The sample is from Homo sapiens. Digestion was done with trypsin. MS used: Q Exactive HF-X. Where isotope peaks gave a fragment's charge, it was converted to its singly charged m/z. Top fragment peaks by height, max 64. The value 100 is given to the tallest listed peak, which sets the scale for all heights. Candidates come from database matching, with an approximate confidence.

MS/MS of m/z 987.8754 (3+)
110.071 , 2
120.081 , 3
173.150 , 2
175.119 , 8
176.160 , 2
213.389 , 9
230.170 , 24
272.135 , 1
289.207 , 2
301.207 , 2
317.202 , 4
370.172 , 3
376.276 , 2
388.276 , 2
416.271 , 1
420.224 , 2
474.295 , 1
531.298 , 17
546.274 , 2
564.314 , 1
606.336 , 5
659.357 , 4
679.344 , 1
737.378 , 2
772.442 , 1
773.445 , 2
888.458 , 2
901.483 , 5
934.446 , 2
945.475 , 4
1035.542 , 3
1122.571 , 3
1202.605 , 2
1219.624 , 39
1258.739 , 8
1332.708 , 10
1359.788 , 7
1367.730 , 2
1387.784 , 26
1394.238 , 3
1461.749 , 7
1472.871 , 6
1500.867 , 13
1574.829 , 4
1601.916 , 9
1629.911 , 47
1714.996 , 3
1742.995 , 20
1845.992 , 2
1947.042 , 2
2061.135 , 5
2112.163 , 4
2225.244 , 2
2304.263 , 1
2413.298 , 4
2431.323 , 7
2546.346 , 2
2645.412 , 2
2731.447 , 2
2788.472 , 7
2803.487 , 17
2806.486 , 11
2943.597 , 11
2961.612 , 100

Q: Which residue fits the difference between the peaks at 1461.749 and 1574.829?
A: A gap of 113.080 fits leucine or isoleucine (L/I), residue mass 113.084.

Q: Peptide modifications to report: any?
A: Yes: a TMT 6/10/11-plex tag on the N-terminus and a TMT 6/10/11-plex tag on K7.

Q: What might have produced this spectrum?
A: (tmt)-SVDQLEK(tmt)EIELPSGQLMGLFNR, confident

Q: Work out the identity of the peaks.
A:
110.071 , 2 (n/a)
120.081 , 3 (F immonium)
173.150 , 2 (n/a)
175.119 , 8 (y1)
176.160 , 2 (n/a)
213.389 , 9 (n/a)
230.170 , 24 (intact tag)
272.135 , 1 (y2-NH3)
289.207 , 2 (a1)
301.207 , 2 (n/a)
317.202 , 4 (b1)
370.172 , 3 (int PSGQ)
376.276 , 2 (n/a)
388.276 , 2 (a2)
416.271 , 1 (b2)
420.224 , 2 (n/a)
474.295 , 1 (n/a)
531.298 , 17 (b3)
546.274 , 2 (n/a)
564.314 , 1 (n/a)
606.336 , 5 (y5)
659.357 , 4 (b4)
679.344 , 1 (n/a)
737.378 , 2 (y6)
772.442 , 1 (b5)
773.445 , 2 (n/a)
888.458 , 2 (n/a)
901.483 , 5 (b6)
934.446 , 2 (n/a)
945.475 , 4 (n/a)
1035.542 , 3 (y9)
1122.571 , 3 (y10)
1202.605 , 2 (y11-NH3)
1219.624 , 39 (y11)
1258.739 , 8 (b7)
1332.708 , 10 (y12)
1359.788 , 7 (a8)
1367.730 , 2 (n/a)
1387.784 , 26 (b8)
1394.238 , 3 (n/a)
1461.749 , 7 (y13)
1472.871 , 6 (a9)
1500.867 , 13 (b9)
1574.829 , 4 (y14)
1601.916 , 9 (a10)
1629.911 , 47 (b10)
1714.996 , 3 (a11)
1742.995 , 20 (b11)
1845.992 , 2 (n/a)
1947.042 , 2 (n/a)
2061.135 , 5 (y16)
2112.163 , 4 (b15)
2225.244 , 2 (b16)
2304.263 , 1 (n/a)
2413.298 , 4 (b18)
2431.323 , 7 (y19)
2546.346 , 2 (y20)
2645.412 , 2 (y21)
2731.447 , 2 (n/a)
2788.472 , 7 (n/a)
2803.487 , 17 (n/a)
2806.486 , 11 (n/a)
2943.597 , 11 (n/a)
2961.612 , 100 (prec)

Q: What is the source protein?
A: RNA cytidine acetyltransferase (NAT10, Q9H0A0), residues 876 to 897.

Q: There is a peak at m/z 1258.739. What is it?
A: Peak at m/z 1258.739, assigned b7: the first 7 residues (SVDQLEK), charge 1+.